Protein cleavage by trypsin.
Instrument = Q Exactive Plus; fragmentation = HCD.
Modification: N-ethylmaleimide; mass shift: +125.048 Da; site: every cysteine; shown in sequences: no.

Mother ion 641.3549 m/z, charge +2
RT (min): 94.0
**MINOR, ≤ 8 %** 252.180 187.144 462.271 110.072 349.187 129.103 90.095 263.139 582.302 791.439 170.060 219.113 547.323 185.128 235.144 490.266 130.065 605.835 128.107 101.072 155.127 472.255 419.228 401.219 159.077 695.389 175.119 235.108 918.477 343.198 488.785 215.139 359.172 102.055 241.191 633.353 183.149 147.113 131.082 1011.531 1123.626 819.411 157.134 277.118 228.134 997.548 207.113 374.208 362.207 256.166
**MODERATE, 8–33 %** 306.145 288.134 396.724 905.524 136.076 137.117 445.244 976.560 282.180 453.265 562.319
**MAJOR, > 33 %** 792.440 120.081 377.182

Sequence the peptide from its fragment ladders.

The precursor at m/z 641.3549, charge 2+, has a neutral mass of 1280.695 Da.

y-ion ladder, read starting at the C-terminus, from H2O plus a proton (19.018):
y1 185.128: +166.110 = R(+10.01)
y2 282.180: +97.052 = P
y3 445.244: +163.064 = Y
y4 582.302: +137.058 = H
y5 695.389: +113.087 = L/I
y6 792.440: +97.051 = P
y7 905.524: +113.084 = L/I
y8 976.560: +71.036 = A
y9 1123.626: +147.066 = F
MH+ exceeds the last y ion by 158.08, corresponding to possibly A + S, or G + T

b ions, from the N-terminus, starting at a proton (1.007):
b2 159.077: +158.070 = possibly A + S, or G + T
b3 306.145: +147.068 = F
b4 377.182: +71.037 = A
b5 490.266: +113.084 = L/I

Combined: <158.070>FALPLHYPR(+10). These steps give only the mass of each gap. Each L may be isoleucine.

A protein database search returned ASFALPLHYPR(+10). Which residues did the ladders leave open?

AS accounts for the 158.070 gap (calc. 158.069).
Total: 1280.691 Da calculated, 1280.695 Da from the precursor.

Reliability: 0.99
Labelled peaks:
110.07  imm(H)
120.08  imm(F)
131.08  a2
136.08  imm(Y)
159.08  b2
185.13  y1
207.11  int(SF-CO)
219.11  int(FA)
235.11  int(SF)
282.18  y2
288.13  b3-H2O
306.15  b3
349.19  a4
359.17  b4-H2O
377.18  b4
396.72  y6++
419.23  int(SFAL)
445.24  y3
453.27  y7++
462.27  a5
472.26  b5-H2O
488.79  y8++
490.27  b5
562.32  y9++
582.30  y4
605.84  y10++
695.39  y5
792.44  y6
905.52  y7
976.56  y8
1123.63  y9